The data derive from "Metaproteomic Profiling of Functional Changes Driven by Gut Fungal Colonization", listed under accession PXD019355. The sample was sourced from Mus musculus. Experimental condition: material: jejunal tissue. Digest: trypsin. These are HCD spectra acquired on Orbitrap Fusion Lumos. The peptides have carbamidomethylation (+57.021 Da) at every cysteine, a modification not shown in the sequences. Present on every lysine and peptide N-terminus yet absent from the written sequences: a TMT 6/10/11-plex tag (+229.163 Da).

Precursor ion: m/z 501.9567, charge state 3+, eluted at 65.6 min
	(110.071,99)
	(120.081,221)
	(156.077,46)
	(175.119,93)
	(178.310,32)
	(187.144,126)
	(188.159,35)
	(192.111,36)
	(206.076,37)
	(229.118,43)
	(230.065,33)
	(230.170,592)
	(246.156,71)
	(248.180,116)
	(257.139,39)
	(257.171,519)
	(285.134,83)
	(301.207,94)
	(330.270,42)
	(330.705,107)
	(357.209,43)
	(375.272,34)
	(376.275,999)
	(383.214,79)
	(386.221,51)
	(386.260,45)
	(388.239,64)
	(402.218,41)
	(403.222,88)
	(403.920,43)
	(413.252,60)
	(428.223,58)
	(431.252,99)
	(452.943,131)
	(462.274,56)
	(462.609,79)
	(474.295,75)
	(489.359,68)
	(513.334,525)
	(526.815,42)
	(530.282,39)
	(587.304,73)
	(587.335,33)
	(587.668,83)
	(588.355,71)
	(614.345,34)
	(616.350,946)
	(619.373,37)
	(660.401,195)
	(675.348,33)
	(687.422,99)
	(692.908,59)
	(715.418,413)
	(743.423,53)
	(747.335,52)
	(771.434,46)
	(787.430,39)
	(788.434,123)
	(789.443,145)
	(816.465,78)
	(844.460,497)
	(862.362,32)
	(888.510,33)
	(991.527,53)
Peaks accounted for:
- 376.275: y1
- 513.334: y2
- 257.171: y2++
- 660.401: y3
- 330.705: y3++
- 789.443: y4
- 888.510: y5
- 301.207: b1
- 388.239: b2
- 616.350: b4
- 715.418: b5
- 844.460: b6
- 991.527: b7
- 771.434: y4-H2O
- 386.221: y4-H2O++
- 588.355: a4
- 687.422: a5
- 816.465: a6
- 229.118: int(DL)
- 257.139: int(FH-CO)
- 285.134: int(FH)
- 110.071: Imm-H
- 120.081: Imm-F
- 230.170: tag ion
Best match: ASDLVEFHK (confidence 0.99)
Modifications: only the fixed ones | Chemical formula: C63[13C]8H112N14[15N]2O19 | Error: -1.1 ppm | Share of listed intensity explained: 71% | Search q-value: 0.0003 | Order taken from the database: D3-L4